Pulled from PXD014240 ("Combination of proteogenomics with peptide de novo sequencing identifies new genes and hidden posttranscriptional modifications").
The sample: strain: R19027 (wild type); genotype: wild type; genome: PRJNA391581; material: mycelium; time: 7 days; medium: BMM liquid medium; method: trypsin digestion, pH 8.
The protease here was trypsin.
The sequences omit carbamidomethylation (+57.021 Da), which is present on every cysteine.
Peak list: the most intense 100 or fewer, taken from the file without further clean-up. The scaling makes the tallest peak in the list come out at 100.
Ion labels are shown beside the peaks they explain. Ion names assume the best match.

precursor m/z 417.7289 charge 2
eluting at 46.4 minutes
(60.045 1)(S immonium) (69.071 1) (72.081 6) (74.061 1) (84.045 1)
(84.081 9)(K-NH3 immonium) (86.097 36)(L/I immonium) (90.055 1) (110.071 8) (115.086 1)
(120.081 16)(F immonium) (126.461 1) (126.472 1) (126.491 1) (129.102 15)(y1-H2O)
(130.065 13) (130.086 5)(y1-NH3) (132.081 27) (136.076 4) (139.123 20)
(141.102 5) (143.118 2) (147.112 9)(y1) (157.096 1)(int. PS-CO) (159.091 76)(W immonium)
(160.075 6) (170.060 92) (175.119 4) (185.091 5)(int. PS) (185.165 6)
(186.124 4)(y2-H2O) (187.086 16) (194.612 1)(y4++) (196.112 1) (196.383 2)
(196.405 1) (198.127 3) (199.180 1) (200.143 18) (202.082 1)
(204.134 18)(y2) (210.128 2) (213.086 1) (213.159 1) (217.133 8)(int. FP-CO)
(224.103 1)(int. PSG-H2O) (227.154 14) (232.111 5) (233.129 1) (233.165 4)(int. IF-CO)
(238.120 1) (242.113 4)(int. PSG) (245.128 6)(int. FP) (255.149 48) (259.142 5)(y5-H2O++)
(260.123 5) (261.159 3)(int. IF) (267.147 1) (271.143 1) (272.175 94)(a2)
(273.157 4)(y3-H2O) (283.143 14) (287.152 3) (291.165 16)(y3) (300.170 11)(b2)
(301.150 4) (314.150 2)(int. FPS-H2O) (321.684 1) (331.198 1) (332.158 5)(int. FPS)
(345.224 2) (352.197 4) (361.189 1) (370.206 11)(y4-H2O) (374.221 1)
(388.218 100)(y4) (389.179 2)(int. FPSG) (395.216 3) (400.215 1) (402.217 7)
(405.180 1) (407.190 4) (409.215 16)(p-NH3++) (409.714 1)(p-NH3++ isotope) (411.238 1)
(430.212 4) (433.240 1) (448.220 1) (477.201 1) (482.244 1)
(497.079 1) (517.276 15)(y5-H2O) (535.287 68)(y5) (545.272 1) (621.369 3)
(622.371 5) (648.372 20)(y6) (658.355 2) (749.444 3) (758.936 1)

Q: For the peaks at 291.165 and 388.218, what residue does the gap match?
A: The difference is 97.053, which corresponds to proline (P), residue mass 97.053.

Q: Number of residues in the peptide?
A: 7 residues long.

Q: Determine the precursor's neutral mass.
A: Neutral mass: 833.443 Da; formula: (m/z − 1.00728) × 2.

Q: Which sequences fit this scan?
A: WIFPSGK [confident, 99%]

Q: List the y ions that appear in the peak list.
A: y1, y2, y3, y4, y5 and y6.

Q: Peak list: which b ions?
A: b2.

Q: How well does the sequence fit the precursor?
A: Theory gives m/z 417.7291; the error is then -0.4 ppm.

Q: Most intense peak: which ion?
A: The annotation at m/z 388.218 is y4, which stands for the last 4 residues (PSGK), charge 1+.